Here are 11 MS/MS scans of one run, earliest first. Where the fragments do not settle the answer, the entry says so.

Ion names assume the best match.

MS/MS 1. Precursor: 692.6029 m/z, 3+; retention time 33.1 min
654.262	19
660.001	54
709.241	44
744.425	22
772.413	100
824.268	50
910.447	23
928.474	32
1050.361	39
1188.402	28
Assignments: y5 (709.241), b6 (772.413), y6 (824.268), b8-H3PO4 (928.474), y8 (1050.361)
Hits:
- [+229.1629]-ASSPAESS[+79.9663]PEDSGY[+79.9663]M[+15.9949]R, probability 0.70
- [+229.1629]-ASSPAES[+79.9663]SPEDSGY[+79.9663]M[+15.9949]R, probability 0.10
- [+229.1629]-ASS[+79.9663]PAESSPEDSGY[+79.9663]M[+15.9949]R, probability 0.05
Taxon: Homo sapiens

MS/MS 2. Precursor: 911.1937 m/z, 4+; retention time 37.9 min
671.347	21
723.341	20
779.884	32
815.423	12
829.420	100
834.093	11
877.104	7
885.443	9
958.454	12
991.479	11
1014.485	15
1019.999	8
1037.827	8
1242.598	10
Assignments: y6 (671.347), b10 2+ (723.341), b11 2+ (779.884), b12 2+ (829.420), y8 (885.443), y9 (1014.485), b16-H2O 2+ (1019.999), y11 (1242.598)
Hits:
- [+229.1629]-EPGRPTPTY[+79.9663]HLVPNTSQSQVEEDVSSPPQR, probability 0.50
- [+229.1629]-EPGRPT[+79.9663]PTYHLVPNTSQSQVEEDVSSPPQR, probability 0.10
- another sequence or form, probability 0.40

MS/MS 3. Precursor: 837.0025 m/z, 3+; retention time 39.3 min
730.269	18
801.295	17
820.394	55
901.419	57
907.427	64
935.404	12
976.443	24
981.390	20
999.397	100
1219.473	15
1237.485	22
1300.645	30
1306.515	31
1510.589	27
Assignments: y6 (730.269), y7 (801.295), b6 (820.394), y9-H3PO4 (901.419), b7 (907.427), y9-CH4SO (935.404), b8-H2O (976.443), y9-H2O (981.390), y9 (999.397), b9-H2O (1219.473), b9 (1237.485), b11 (1510.589)
Hits:
- [+229.1629]-TASDTDSSY[+79.9663]C[+57.0215]IPTAGM[+15.9949]S[+79.9663]PSR, probability 0.65
- [+229.1629]-TASDTDSSY[+79.9663]C[+57.0215]IPTAGM[+15.9949]SPS[+79.9663]R, probability 0.15
- [+229.1629]-TASDTDSS[+79.9663]YC[+57.0215]IPTAGM[+15.9949]S[+79.9663]PSR, probability 0.05
- another sequence or form, probability 0.15
Taxon: Homo sapiens

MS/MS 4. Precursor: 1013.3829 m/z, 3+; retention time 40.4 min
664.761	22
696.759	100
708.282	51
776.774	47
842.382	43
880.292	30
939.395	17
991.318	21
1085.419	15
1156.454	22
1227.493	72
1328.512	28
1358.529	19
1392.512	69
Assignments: y11-CH4SO 2+ (664.761), y11 2+ (696.759), y12 2+ (776.774), b8 (842.382), y6 (880.292), y7-NH3 (991.318), b9 (1085.419), b10 (1156.454), b11 (1227.493), y11-CH4SO (1328.512), b12 (1358.529), y11 (1392.512)
Hits:
- [+229.1629]-DGGGPGGDY[+79.9663]AAMGAC[+57.0215]PASEQGY[+79.9663]EEM[+15.9949]R, probability 0.90
Molecular formula: C114[13C]4H179N32[15N]O51P2S3; Precursor mass error: +3.3 ppm; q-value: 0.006; Taxon: Homo sapiens; Order not fixed by the main ion series: D1-D8, G13-A14, P16-Q20, G21-R26

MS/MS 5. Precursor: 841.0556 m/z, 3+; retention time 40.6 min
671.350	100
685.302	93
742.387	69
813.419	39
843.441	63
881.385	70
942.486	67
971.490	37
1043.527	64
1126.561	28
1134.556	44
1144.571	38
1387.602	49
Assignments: y6 (671.350), y7 (742.387), y8 (843.441), b6 (942.486), y9 (971.490), b7 (1043.527), b8-H2O (1126.561), y10 (1134.556), b8 (1144.571), b9 (1387.602)
Hits:
- [+229.1629]-TPQQEETTY[+79.9663]YQTALPGNDR, probability 0.95
Molecular formula: C102[13C]4H163N27[15N]O41P; Precursor mass error: +3.1 ppm; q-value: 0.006; Taxon: Homo sapiens; Order not fixed by the main ion series: T1-E6, L14-R19

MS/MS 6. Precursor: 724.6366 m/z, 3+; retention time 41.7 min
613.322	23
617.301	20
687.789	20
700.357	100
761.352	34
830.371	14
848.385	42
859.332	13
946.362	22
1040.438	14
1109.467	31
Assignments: b3 (613.322), y7-H3PO4 (617.301), y14-H3PO4 2+ (687.789), b4 (700.357), y9-H3PO4 (761.352), y10-H3PO4 (848.385), y9 (859.332), y10 (946.362), b6 (1040.438), b7-H2O (1109.467)
Hits:
- [+229.1629]-GYYSPY[+79.9663]SVSGSGST[+79.9663]AGSR, probability 0.25
- [+229.1629]-GYYSPY[+79.9663]SVSGSGSTAGS[+79.9663]R, probability 0.25
- [+229.1629]-GYYSPY[+79.9663]SVSGSGS[+79.9663]TAGSR, probability 0.25
- another sequence or form, probability 0.25

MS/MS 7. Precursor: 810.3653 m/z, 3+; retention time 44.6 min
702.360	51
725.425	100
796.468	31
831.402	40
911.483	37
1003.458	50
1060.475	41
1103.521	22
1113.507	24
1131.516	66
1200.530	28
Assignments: b5 (702.360), y3 (725.425), y4 (796.468), b6 (831.402), y5 (911.483), b8 (1003.458), b9 (1060.475), a10 (1103.521), b10-H2O (1113.507), b10 (1131.516), b11-H2O (1200.530)
Hits:
- [+229.1629]-QTGGEEGDGASGY[+79.9663]DAYWK[+229.1629], probability 0.55
- [+229.1629]-QTGGEEGDGAS[+79.9663]GYDAYWK[+229.1629], probability 0.35
Taxon: Homo sapiens

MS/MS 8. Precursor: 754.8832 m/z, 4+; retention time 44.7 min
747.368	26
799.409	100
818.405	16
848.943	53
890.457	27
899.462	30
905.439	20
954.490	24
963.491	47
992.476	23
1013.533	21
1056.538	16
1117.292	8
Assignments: y3 (747.368), b10 2+ (799.409), y4 (818.405), b11 2+ (848.943), b12-H2O 2+ (890.457), b12 2+ (899.462), y5 (905.439), b13-H2O 2+ (954.490), b13 2+ (963.491), y6 (992.476), b15 2+ (1056.538)
Hits:
- [+229.1629]-MDK[+229.1629]NASTFEDVTQVSSAY[+79.9663]QK[+229.1629], probability 0.90
Molecular formula: C119[13C]12H210N28[15N]3O45PS; Precursor mass error: +5.6 ppm; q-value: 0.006; Taxon: Homo sapiens; Order not fixed by the main ion series: M1-D10, Y18-K20

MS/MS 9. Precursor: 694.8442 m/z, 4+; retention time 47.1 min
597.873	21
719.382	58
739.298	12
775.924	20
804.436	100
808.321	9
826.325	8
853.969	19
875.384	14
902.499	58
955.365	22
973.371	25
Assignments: y6 2+ (597.873), y7 2+ (719.382), y8 2+ (775.924), y9 2+ (804.436), b6-H2O (826.325), y10 2+ (853.969), y11 2+ (902.499), b7-H2O (955.365), b7 (973.371)
Hits:
- [+229.1629]-S[+79.9663]DSASSEPVGIY[+79.9663]QGFEK[+229.1629]K[+229.1629], probability 0.40
- [+229.1629]-SDS[+79.9663]ASSEPVGIY[+79.9663]QGFEK[+229.1629]K[+229.1629], probability 0.30
- [+229.1629]-SDSAS[+79.9663]SEPVGIY[+79.9663]QGFEK[+229.1629]K[+229.1629], probability 0.15
- another sequence or form, probability 0.15
Taxon: Homo sapiens

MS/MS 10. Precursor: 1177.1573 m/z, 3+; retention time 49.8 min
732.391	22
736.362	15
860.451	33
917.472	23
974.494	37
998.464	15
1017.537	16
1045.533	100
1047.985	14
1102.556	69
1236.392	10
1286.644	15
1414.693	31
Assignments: b5 (732.391), b6 (860.451), b7 (917.472), b8 (974.494), a9 (1017.537), b9 (1045.533), b10 (1102.556), y10 (1236.392), b12 (1286.644), b13 (1414.693)
Hits:
- [+229.1629]-FPSGNQGGAGPSQGSGGGTGGSVYTEDNDDDLY[+79.9663]G, probability 0.25
- [+229.1629]-FPSGNQGGAGPSQGSGGGTGGSVYT[+79.9663]EDNDDDLYG, probability 0.15
- [+229.1629]-FPSGNQGGAGPSQGSGGGTGGSVY[+79.9663]TEDNDDDLYG, probability 0.10
- [+229.1629]-FPSGNQGGAGPSQGS[+79.9663]GGGTGGSVYTEDNDDDLYG, probability 0.10
- another sequence or form, probability 0.40

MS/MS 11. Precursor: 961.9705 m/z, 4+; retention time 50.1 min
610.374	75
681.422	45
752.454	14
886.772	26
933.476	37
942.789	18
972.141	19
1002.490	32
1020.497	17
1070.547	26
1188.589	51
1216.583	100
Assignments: y3 (610.374), y4 (681.422), y5 (752.454), b6 (933.476), b7-H2O (1002.490), b7 (1020.497), b9 (1188.589), y19 2+ (1216.583)
Hits:
- [+229.1629]-TQT[+79.9663]PPVSPAPQPTEERLPSSPVY[+79.9663]EDAASFK[+229.1629], probability 0.40
- [+229.1629]-T[+79.9663]QTPPVSPAPQPTEERLPSSPVY[+79.9663]EDAASFK[+229.1629], probability 0.05
- [+229.1629]-TQT[+79.9663]PPVSPAPQPTEERLPSS[+79.9663]PVYEDAASFK[+229.1629], probability 0.05
- another sequence or form, probability 0.50

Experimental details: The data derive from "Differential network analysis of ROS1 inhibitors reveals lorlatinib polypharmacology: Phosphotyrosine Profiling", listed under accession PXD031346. Biological source: Homo sapiens. The study compares four ROS1 tyrosine kinase inhibitors in a ROS1-fusion-positive lung cancer cell line to explain why lorlatinib is more potent in cells. Cells were treated for 3 h with 100 nM of each inhibitor or DMSO, and phosphotyrosine peptides from all conditions were multiplexed with TMT 11-plex labels for quantitative phosphoproteomics and differential network analysis. Cell lysates digested; phosphotyrosine peptides enriched by anti-pY immunoaffinity (PTMScan), TMT 11-plex labelled with DMSO bulk calibrator channel, pooled, IMAC-enriched, spiked with retention-time peptides; LC-MS/MS on Q Exactive. Sample details: strain: CUTO28; material: cells; health: ROS1-fusion-positive lung cancer; extract: phosphotyrosine peptides (immunoaffinity and IMAC enrichment); multiplexed conditions: four ROS1 inhibitors (including lorlatinib) and vehicle (DMSO), plus DMSO calibrator channel. Proteins were cut into peptides with trypsin. Acquisition instrument: Q Exactive.